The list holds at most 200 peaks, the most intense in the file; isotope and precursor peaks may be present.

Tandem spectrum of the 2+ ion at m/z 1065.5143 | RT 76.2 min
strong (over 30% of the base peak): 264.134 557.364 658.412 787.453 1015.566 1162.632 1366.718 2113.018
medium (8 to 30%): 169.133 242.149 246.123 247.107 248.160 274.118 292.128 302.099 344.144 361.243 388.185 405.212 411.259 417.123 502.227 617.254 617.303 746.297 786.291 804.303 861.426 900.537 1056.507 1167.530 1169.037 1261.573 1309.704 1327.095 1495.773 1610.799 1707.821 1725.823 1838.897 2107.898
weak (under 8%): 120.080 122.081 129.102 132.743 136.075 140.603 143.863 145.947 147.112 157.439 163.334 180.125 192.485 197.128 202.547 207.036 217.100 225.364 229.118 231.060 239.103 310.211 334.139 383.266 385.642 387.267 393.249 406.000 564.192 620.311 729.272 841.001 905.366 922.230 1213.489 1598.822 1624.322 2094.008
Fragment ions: y1 +K 147.112; y2 +T 248.160; y3 +L 361.243; y5 +PV 557.364; y6 +T 658.412; y7 +E 787.453; y8 +I 900.537; y9 +D 1015.566; y10 +F 1162.632; y11 +F 1309.704; y12 +G 1366.718; y13 +E 1495.773; y14 +D 1610.799; y15 +D 1725.823; y16 +L 1838.897; b2 +QY 292.128; b3 +L 405.212; y1-H2O 129.102; y15-H2O 1707.821; b2-H2O 274.118; b3-NH3 388.185; b4-H2O 502.227; b5-H2O 617.254; b6-H2O 746.297; b7-NH3 804.303; a2 264.134; precursor-H2O 2+ 1056.507; internal-PV-CO 169.133; internal-PV 197.128; internal-LD 229.118; internal-DD 231.060; internal-DEG 302.099; internal-PVL 310.211; internal-EGF 334.139; internal-LDD 344.144; internal-TPVL 411.259; internal-DDEG 417.123; imm(F) 120.080; imm(Y) 136.075
Peptide call: QYLDDEGFFDIETPVLTK
Estimated probability: 99%
Other candidates: none in contention
Precursor error: -3.0 ppm | Share of listed intensity explained: 68% | Bond coverage: 15 of 17 | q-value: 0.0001 | Taxon: Staphylococcus aureus | Precursor neutral mass: 2129.014 Da

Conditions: The material is from Staphylococcus aureus. Conditions of this sample: extract: insoluble protein fraction, trypsin digest. Digest: trypsin. The instrument used was Q Exactive.